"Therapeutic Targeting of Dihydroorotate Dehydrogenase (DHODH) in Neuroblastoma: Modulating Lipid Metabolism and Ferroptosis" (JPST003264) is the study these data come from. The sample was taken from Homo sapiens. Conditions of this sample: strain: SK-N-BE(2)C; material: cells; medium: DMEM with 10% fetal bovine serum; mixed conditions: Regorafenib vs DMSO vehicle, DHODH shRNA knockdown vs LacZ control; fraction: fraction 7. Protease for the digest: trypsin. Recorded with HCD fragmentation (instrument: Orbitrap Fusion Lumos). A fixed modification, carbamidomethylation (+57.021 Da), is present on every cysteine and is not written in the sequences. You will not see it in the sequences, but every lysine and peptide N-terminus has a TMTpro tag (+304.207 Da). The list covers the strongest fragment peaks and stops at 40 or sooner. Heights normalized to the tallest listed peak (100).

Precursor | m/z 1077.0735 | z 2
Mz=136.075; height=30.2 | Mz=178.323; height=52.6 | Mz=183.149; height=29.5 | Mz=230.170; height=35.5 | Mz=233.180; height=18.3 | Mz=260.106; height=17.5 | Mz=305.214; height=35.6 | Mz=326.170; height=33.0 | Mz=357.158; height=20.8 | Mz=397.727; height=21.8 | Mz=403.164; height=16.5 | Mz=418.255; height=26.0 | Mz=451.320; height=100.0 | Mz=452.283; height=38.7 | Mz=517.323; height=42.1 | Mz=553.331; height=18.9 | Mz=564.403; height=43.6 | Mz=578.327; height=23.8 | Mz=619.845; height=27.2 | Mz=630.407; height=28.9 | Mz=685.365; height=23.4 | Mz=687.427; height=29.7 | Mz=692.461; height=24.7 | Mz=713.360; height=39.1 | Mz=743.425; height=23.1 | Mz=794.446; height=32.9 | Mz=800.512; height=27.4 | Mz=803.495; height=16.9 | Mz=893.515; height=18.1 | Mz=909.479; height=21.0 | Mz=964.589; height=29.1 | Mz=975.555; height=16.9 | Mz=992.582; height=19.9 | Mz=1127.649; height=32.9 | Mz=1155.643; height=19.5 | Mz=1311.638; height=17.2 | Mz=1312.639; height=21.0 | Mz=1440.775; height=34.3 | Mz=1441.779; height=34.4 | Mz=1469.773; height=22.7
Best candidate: FTCPVCLEVYEK
Conf.: 90%
Calculated monoisotopic mass: 2152.1194 Da
Matched intensity: 41%
Cleavages seen: 7 of 11
Source protein: E3 ubiquitin-protein ligase RNF114 (RNF114, Q9Y508)
Position in protein: 27-38
Order not shown by the fragments: P4-V5, C6-E8, Y10-E11
Assigned peaks:
m/z 136.08: Y immonium
m/z 305.21: intact tag
m/z 357.16: int. CPV
m/z 403.16: int. CLE
m/z 451.32: y(1)
m/z 452.28: b(1)
m/z 553.33: b(2)
m/z 685.37: a(3)
m/z 713.36: b(3)
m/z 743.43: y(3)
m/z 909.48: b(5)
m/z 1311.64: b(8)
m/z 1312.64: b(8) iso1
m/z 1440.78: y(9)
m/z 1441.78: y(9) iso1